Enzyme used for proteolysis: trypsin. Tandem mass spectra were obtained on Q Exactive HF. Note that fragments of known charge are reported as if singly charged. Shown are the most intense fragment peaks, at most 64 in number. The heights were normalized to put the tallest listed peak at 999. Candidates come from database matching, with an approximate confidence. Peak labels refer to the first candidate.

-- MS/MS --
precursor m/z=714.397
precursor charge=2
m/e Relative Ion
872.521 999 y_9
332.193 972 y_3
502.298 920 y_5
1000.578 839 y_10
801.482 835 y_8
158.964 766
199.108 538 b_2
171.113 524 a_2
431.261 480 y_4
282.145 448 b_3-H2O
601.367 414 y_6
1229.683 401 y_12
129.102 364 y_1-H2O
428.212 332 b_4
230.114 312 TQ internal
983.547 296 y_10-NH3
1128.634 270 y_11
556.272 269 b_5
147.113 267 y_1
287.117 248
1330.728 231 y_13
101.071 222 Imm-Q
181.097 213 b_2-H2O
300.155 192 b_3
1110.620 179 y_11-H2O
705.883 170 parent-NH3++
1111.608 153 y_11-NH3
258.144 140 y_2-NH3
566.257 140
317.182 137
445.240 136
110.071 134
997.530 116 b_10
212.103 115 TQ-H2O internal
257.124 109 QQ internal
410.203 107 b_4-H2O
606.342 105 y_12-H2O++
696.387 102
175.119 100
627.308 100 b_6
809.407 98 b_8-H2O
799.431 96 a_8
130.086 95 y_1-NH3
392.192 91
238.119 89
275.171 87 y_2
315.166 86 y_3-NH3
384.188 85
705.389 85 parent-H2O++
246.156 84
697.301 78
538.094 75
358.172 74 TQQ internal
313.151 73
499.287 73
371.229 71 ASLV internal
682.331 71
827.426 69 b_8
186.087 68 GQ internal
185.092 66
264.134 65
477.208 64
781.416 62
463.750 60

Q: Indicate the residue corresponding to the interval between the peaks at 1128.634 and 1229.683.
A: The difference is 101.049, which corresponds to threonine (T), residue mass 101.048.

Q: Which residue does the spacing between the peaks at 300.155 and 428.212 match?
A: Gap: 128.057 | Match: glutamine (Q) | Residue mass: 128.059

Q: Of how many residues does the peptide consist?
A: The peptide is 14 residues long.

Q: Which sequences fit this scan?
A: {"PTTQQASLVAVGQK": 0.99}

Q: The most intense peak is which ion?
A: The ion y_9 accounts for m/z 872.521: the last 9 residues (ASLVAVGQK), charge 1+.

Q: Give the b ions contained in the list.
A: b2, b3, b4, b5, b6, b8 and b10.

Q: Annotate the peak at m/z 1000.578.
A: Ion: y_10. m/z: 1000.578. Corresponds to the last 10 residues (QASLVAVGQK), charge 1+.